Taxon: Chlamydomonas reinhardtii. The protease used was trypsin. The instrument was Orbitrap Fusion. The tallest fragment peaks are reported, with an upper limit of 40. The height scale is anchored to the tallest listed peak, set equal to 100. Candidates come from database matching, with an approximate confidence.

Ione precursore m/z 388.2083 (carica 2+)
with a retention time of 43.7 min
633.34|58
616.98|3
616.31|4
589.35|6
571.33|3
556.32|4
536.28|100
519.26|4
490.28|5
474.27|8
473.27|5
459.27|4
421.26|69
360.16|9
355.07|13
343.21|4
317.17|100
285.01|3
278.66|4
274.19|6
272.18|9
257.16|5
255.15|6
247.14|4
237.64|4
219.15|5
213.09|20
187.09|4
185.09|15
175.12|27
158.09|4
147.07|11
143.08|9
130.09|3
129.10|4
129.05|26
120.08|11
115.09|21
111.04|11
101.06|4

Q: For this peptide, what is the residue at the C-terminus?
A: It is arginine (R).

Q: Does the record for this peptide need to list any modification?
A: No modification to report.

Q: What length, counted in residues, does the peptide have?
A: Peptide length = 7 residues.

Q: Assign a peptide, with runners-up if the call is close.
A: AAPDFVR (0.99)

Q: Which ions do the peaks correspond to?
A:
mz,ion
115.09,a2
120.08,immonium F
143.08,b2
158.09,y1-NH3
175.12,y1
185.09,internal PD-CO
213.09,internal PD
219.15,internal FV-CO
247.14,internal FV
257.16,y2-NH3
274.19,y2
317.17,y5++
360.16,internal PDF
421.26,y3
519.26,y4-NH3
536.28,y4
616.31,y5-NH3
633.34,y5

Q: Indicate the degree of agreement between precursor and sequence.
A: The deviation from the calculated m/z of 388.2085 is -0.5 ppm.

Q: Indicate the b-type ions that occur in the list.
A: b2.